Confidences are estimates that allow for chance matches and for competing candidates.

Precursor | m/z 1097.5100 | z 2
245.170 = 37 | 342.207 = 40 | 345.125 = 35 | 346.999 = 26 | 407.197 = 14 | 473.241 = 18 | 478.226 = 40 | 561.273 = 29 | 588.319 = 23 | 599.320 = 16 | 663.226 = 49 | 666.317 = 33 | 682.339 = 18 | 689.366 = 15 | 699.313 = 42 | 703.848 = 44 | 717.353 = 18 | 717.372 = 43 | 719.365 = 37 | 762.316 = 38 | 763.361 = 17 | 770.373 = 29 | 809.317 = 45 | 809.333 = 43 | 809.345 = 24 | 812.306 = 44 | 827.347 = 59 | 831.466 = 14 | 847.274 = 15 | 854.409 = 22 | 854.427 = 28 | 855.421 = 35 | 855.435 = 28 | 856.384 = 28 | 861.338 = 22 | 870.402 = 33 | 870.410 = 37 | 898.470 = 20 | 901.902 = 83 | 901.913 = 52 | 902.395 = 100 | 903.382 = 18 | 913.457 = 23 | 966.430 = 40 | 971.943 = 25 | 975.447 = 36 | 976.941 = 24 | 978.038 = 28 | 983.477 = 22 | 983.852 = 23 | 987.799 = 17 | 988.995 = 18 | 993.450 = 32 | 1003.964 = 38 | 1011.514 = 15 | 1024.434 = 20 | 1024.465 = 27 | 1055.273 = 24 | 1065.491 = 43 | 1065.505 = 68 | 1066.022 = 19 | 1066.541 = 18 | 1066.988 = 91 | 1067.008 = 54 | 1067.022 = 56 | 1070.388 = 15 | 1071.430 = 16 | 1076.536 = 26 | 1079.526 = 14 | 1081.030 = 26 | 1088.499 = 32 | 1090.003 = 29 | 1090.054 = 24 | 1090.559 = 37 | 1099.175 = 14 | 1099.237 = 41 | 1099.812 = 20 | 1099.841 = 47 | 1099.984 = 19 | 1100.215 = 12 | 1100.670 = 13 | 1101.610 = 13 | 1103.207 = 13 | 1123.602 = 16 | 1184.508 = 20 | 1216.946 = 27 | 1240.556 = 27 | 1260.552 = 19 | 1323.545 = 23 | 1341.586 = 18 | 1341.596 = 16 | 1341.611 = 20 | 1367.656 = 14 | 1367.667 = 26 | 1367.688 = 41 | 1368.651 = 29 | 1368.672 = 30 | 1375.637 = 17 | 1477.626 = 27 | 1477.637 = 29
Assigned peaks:
ion	m/z
y6	827.347
y8	1071.430
y9	1184.508
y12	1477.637
y15²⁺	901.913
y16²⁺	975.447
b5	588.319
b6	717.372
b7	854.427
b10	1123.602
b12	1367.667
b17²⁺	1024.465
y6-H2O	809.333
y11-NH3	1323.545
y16-H2O²⁺	966.430
precursor-CH4SO²⁺	1065.505
precursor-H2O²⁺	1088.499
b7 M+1	855.435
b12 M+1	1368.672
Call: LMFPVEHGVIEDWM[+15.9949]AM[+15.9949]EK
Assignment confidence: 0.80
Other contenders: LMFPVEHGVIEDW[+15.9949]M[+15.9949]AMEK 0.15
The peaks do not settle the modification site.
Protein's organism: Candidatus Lokiarchaeum

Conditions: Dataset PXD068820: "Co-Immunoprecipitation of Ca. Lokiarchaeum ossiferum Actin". The analysed material came from Candidatus Lokiarchaeum ossiferum. Recorded for this sample: material: formaldehyde-crosslinked cell lysate; treatment: anti-Lokiactin antibody pull-down; extract: immunoprecipitation, on-bead digest. The protein sample was treated with trypsin for digestion. Which instrument? timsTOF HT.